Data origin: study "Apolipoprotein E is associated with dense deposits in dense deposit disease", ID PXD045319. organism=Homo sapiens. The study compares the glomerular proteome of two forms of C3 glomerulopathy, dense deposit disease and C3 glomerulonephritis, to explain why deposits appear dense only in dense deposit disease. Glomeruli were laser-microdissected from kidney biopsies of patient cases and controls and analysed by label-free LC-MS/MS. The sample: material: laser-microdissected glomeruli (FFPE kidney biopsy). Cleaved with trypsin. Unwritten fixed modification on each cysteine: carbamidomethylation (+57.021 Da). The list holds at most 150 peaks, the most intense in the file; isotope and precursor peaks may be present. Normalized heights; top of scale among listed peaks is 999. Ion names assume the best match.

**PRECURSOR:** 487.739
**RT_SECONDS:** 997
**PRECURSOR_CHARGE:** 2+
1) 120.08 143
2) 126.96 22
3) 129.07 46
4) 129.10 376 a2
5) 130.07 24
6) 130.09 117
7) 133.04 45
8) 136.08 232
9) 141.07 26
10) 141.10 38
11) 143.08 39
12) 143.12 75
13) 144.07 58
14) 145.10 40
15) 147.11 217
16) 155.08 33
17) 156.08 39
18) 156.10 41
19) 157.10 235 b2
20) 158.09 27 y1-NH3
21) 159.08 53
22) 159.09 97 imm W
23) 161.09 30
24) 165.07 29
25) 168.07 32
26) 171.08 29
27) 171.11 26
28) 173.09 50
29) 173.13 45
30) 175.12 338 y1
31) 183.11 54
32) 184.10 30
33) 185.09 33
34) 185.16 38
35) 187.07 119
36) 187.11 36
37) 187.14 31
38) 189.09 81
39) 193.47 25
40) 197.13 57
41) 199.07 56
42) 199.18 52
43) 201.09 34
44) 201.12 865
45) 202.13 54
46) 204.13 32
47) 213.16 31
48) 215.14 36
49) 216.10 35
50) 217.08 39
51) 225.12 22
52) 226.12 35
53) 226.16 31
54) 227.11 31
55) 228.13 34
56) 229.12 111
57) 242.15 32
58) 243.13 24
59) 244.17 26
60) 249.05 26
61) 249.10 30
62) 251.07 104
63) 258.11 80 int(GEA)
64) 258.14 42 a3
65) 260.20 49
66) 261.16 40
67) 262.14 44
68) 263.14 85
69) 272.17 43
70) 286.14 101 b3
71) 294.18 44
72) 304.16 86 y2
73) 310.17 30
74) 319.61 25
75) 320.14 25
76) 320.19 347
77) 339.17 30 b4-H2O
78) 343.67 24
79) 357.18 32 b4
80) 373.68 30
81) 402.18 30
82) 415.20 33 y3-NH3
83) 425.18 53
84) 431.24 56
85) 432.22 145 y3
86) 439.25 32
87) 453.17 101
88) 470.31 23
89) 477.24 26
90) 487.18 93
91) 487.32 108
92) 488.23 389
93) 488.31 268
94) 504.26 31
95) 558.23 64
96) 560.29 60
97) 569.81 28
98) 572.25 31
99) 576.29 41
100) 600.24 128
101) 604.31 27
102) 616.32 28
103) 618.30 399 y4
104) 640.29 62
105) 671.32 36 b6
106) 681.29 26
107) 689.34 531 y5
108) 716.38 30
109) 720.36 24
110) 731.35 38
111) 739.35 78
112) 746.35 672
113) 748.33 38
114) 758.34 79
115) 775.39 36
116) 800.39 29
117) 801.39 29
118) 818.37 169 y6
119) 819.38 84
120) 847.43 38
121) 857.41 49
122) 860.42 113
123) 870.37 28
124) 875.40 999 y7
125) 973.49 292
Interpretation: VGEAWQER (confidence 99%)
Calculated monoisotopic mass: 973.4617 Da; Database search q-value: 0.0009; Protein's organism: Homo sapiens; Precursor neutral mass: 973.463 Da; Stretches of unproven order: none